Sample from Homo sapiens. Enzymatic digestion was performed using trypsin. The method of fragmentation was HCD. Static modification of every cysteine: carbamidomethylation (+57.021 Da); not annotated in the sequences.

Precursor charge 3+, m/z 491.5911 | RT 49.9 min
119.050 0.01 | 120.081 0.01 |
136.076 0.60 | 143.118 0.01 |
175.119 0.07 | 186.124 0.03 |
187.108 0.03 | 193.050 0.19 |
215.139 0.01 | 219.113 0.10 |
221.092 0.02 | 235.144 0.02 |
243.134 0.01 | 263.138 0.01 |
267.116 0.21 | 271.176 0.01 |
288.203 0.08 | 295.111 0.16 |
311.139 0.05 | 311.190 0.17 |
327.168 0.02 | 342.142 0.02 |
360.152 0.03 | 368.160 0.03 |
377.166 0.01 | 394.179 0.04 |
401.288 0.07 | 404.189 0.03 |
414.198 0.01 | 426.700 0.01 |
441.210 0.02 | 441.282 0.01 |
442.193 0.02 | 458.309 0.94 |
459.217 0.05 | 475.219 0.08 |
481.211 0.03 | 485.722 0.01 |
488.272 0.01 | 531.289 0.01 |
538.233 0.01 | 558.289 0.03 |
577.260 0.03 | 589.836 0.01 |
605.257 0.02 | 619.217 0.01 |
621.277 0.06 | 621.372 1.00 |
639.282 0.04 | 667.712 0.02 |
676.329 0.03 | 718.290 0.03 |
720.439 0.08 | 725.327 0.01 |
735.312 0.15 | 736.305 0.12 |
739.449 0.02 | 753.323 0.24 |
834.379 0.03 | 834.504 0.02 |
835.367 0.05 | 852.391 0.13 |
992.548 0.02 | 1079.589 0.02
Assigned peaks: 175.12 -> y1; 288.20 -> y2; 401.29 -> y3; 458.31 -> y4; 621.37 -> y5; 311.19 -> y5(2+); 720.44 -> y6; 992.55 -> y9; 1079.59 -> y10; 589.84 -> y11(2+); 295.11 -> b2; 394.18 -> b3; 481.21 -> b4; 538.23 -> b5; 639.28 -> b6; 753.32 -> b7; 852.39 -> b8; 271.18 -> y2-NH3; 441.28 -> y4-NH3; 488.27 -> y9-NH3(2+); 531.29 -> y10-H2O(2+); 735.31 -> b7-H2O; 834.38 -> b8-H2O; 835.37 -> b8-NH3; 267.12 -> a2; 725.33 -> a7; 187.11 -> int VS; 221.09 -> int YG; 235.14 -> int VY-CO; 263.14 -> int VY; 360.15 -> int SGTN; 136.08 -> imm. Y
Assignment: YMVSGTNVYGILR
P(correct): 0.99
PTMs: none
Formula: C66H105N17O19S
Matched intensity: 79%
Organism: Homo sapiens
Neutral mass: 1471.751 Da
Order not fixed by the main ion series: Y1-M2